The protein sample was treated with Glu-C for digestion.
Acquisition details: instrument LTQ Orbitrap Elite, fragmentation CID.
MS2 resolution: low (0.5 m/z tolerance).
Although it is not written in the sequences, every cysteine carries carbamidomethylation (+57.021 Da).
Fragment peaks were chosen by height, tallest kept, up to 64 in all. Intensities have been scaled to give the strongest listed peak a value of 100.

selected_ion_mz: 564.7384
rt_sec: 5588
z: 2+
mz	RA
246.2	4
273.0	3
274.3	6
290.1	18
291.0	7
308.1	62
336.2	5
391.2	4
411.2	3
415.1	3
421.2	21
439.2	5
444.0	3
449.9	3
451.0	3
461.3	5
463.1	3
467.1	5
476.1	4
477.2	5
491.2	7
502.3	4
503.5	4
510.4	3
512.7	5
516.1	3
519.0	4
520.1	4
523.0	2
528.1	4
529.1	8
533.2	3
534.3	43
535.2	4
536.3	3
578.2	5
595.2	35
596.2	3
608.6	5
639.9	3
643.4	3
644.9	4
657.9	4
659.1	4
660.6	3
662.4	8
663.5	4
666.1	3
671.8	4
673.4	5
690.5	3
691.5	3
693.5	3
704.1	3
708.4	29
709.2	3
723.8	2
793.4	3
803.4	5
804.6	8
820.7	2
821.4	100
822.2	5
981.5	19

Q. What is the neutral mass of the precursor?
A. Multiplying (m/z − 1.00728) by 2 gives a neutral mass of 1127.462 Da.

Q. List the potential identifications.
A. YGDMQLICE
Confidence in the match: secure, 99%
Next best: nothing close

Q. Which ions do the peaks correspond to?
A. y2-H2O 290.1, y2 or a3 308.1, b3 336.2, y3 421.2, a4 439.2, b4 467.1, y4 534.3, y4 M+1 535.2, b5-NH3 578.2, b5 595.2, b5 M+1 596.2, y5 662.4, b6 708.4, b7-H2O 803.4, b7 821.4, b8 981.5

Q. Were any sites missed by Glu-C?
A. Zero.